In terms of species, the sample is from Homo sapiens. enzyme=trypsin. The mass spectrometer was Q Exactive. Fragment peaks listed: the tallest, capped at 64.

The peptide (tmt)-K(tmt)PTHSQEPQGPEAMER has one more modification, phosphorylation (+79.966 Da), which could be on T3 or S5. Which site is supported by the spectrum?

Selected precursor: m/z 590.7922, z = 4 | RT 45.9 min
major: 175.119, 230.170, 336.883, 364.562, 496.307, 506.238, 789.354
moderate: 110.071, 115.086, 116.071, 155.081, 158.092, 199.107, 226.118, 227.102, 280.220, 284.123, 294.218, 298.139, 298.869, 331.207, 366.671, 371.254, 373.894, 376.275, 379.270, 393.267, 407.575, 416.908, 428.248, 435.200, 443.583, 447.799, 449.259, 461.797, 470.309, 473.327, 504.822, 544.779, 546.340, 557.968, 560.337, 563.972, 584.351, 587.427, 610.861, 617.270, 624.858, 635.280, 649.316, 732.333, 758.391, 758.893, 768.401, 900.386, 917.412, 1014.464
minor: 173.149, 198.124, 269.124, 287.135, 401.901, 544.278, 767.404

On the basis of b3 2+ at 393.267 and b4 2+ at 461.797, the site that fits is S5, not T3. The peptide is (tmt)-K(tmt)PTHS(ph)QEPQGPEAMER; the site is S5.

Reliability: almost certain, 98%
Identified fragments: y7 at 789.35 | b5-H3PO4 2+ at 496.31 | y1 at 175.12 | whole tag at 230.17 | y4 at 506.24 | b7-H3PO4 2+ at 624.86 | b6-H3PO4 2+ at 560.34 | imm. H at 110.07 | b3 2+ at 393.27 | y5 at 635.28 | y6 at 732.33 | b1 at 587.43 | b4 2+ at 461.80 | y9 at 1014.46 | y8-NH3 at 900.39 | int PQ at 226.12 | int EP at 227.10 | int PEA at 298.14 | y5-H2O at 617.27 | y1-NH3 at 158.09 | y3 at 435.20 | int GP at 155.08 | y8 at 917.41 | b1 2+ at 294.22 | y6 2+ at 366.67 | int PT at 199.11 | int GPE at 284.12 | y2-NH3 at 287.14 | int PQ-CO at 198.12